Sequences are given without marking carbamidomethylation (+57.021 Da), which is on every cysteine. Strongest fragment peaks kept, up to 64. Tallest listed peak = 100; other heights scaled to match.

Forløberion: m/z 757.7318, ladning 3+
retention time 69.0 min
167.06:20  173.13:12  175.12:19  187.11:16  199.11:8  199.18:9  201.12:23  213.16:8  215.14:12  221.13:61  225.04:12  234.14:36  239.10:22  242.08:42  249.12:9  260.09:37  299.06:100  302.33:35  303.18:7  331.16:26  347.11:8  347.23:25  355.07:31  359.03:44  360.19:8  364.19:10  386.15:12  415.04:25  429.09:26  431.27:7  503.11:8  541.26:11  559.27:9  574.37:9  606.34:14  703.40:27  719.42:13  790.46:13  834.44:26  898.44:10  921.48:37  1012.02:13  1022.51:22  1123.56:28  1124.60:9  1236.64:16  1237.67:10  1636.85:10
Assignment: GSDVSLYLTVLTTSMEQVISK 0.99
Modifications: none | Elemental formula: C99H167N23O35S | Precursor mass error: +0.9 ppm | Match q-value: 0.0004 | Order not shown by the fragments: G1-D3, V4-L6, Y7-V10, E16-V18, S20-K21
Identified fragments: 234.14 -> y2, 347.23 -> y3, 703.40 -> y6, 834.44 -> y7, 921.48 -> y8, 1022.51 -> y9, 1123.56 -> y10, 1236.64 -> y11, 260.09 -> b3, 559.27 -> b6, 215.14 -> y4-NH3++, 242.08 -> b3-H2O, 541.26 -> b6-H2O

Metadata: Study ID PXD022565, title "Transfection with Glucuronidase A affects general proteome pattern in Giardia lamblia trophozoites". The biological material was derived from Giardia duodenalis assemblage B. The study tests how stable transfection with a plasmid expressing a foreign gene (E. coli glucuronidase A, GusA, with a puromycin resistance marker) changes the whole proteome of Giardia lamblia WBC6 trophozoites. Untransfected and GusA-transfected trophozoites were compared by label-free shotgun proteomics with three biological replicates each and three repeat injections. Protease for the digest: trypsin. The spectra come from Q Exactive HF, and fragmentation was by HCD.